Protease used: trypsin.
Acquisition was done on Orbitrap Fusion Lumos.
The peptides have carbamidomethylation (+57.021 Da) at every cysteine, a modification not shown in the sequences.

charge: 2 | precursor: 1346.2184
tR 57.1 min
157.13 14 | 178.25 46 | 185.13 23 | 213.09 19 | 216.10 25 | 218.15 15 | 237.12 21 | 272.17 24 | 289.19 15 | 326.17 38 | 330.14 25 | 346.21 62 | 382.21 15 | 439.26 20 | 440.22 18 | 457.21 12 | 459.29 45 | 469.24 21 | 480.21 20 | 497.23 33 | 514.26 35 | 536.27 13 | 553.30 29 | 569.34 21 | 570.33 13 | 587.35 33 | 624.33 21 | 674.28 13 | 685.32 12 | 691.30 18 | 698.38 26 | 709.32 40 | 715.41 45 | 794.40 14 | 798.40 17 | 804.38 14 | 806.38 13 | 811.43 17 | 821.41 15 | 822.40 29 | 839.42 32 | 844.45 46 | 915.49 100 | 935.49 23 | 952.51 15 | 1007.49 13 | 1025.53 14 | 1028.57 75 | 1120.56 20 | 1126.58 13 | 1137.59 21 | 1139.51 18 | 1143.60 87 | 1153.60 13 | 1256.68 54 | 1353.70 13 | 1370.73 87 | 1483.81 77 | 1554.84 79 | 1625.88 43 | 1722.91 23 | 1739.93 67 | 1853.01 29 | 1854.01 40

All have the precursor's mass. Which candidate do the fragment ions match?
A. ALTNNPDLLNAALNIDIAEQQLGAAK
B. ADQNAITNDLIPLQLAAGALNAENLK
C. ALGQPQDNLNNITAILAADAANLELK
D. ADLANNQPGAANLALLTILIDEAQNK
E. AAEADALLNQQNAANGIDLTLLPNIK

A

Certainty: almost certain
Identified fragments: [(157.13, "a2"), (185.13, "b2"), (213.09, "internal PD"), (216.10, "internal TN"), (218.15, "y2"), (289.19, "y3"), (326.17, "internal PDL"), (330.14, "internal TNN"), (346.21, "y4"), (382.21, "b4-H2O"), (439.26, "internal PDLL"), (440.22, "internal NPDL"), (457.21, "internal AEQQ"), (459.29, "y5"), (497.23, "b5-NH3"), (514.26, "b5"), (553.30, "internal PDLLN"), (570.33, "y6-NH3"), (587.35, "y6"), (624.33, "internal PDLLNA"), (698.38, "y7-NH3"), (709.32, "b7-NH3"), (715.41, "y7"), (811.43, "a8"), (821.41, "b8-H2O"), (822.40, "b8-NH3"), (839.42, "b8"), (844.45, "y8"), (915.49, "y9"), (935.49, "b9-NH3"), (952.51, "b9"), (1028.57, "y10"), (1120.56, "b11-NH3"), (1126.58, "y11-NH3"), (1137.59, "b11"), (1143.60, "y11"), (1256.68, "y12"), (1353.70, "y13-NH3"), (1370.73, "y13"), (1483.81, "y14"), (1554.84, "y15"), (1625.88, "y16"), (1722.91, "y17-NH3"), (1739.93, "y17"), (1853.01, "y18"), (1854.01, "y18 isotope")]